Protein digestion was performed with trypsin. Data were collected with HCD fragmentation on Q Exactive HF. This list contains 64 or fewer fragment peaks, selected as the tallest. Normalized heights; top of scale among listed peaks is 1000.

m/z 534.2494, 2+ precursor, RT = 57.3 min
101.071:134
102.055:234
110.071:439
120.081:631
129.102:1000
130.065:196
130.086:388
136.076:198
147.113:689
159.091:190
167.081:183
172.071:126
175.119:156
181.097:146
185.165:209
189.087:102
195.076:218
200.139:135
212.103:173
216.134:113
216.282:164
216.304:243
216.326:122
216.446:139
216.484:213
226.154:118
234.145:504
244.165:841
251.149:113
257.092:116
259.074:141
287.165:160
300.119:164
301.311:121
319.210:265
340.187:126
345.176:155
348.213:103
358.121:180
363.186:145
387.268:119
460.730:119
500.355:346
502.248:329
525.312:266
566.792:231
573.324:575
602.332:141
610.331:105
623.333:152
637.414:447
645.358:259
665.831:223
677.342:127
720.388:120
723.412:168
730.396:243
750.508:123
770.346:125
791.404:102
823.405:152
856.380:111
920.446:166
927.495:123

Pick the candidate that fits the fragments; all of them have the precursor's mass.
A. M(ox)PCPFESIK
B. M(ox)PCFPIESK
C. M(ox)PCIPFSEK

Best fit: B

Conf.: very high
Peak annotations: y1 at 147.113; y2 at 234.145; y3 at 363.186; y5 at 573.324; y5++ at 287.165; y6 at 720.388; y7 at 823.405; y8 at 920.446; y8++ at 460.730; y1-H2O at 129.102; y1-NH3 at 130.086; y2-H2O at 216.134; y3-H2O at 345.176; b2-CH4SO at 181.097; precursor-CH4SO++ at 502.248; internal-PIE at 340.187; imm E at 102.055; imm F at 120.081